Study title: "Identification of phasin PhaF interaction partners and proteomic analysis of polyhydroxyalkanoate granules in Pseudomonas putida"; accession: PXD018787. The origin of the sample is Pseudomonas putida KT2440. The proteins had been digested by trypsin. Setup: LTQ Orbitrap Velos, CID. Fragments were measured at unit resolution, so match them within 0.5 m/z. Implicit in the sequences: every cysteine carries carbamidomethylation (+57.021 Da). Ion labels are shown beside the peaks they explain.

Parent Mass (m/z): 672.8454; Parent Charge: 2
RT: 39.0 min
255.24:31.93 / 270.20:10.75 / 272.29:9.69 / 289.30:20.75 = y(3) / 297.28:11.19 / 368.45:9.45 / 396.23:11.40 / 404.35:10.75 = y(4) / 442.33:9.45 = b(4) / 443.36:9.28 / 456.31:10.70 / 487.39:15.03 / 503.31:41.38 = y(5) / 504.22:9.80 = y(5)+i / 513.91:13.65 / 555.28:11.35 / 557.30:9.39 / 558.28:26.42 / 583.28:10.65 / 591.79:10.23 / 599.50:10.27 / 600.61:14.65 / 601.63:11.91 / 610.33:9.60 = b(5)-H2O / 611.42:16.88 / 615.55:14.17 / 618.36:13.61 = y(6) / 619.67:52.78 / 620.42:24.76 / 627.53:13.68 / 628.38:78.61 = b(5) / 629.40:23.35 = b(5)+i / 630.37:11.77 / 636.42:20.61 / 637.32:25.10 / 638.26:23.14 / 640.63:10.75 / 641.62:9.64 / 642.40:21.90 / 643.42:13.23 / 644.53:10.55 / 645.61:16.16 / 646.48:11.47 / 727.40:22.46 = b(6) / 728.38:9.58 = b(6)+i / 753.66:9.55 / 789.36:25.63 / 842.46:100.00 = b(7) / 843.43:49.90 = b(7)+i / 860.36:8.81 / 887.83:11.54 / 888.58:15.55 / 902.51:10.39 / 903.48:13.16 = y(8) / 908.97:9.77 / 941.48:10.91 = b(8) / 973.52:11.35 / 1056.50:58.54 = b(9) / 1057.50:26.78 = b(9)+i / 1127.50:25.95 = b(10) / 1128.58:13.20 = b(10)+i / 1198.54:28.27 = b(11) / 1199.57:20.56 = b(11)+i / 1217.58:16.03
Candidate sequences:
* GRVEWVDVDAAK	very high, 99%
Monoisotopic mass: 1343.6834 Da; Matched intensity: 48%; Taxon: Pseudomonas putida; Neutral mass: 1343.676 Da; Residues the ladder does not order: G1-E4